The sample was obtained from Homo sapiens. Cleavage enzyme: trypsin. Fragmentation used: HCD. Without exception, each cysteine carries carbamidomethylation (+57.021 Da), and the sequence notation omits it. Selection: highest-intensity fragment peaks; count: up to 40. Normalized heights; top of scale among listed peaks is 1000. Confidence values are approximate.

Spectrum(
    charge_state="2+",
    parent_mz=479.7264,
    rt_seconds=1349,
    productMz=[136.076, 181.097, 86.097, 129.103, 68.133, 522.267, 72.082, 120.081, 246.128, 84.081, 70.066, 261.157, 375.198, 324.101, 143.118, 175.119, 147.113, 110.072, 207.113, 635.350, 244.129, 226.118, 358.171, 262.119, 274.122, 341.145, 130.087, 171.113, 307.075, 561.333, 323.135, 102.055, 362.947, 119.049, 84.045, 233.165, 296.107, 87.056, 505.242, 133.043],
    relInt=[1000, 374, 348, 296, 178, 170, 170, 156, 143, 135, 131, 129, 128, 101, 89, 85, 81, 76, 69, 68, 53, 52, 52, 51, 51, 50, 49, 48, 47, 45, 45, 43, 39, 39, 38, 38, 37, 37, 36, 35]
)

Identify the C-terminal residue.
Lysine [K].

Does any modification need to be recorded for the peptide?
No, there is none to report.

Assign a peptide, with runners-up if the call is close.
YCIFNNK (confidence 99%)

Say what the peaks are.
147.113: y1+
261.157: y2+
375.198: y3+
522.267: y4+
635.350: y5+
324.101: b2+
129.103: y1-H2O+
130.087: y1-NH3+
244.129: y2-NH3+
358.171: y3-NH3+
505.242: y4-NH3+
296.107: a2+
246.128: internal CI-CO
262.119: internal FN
274.122: internal CI
84.081: K-NH3 immonium
86.097: L/I immonium
87.056: N immonium
120.081: F immonium
133.043: C(cam) immonium
136.076: Y immonium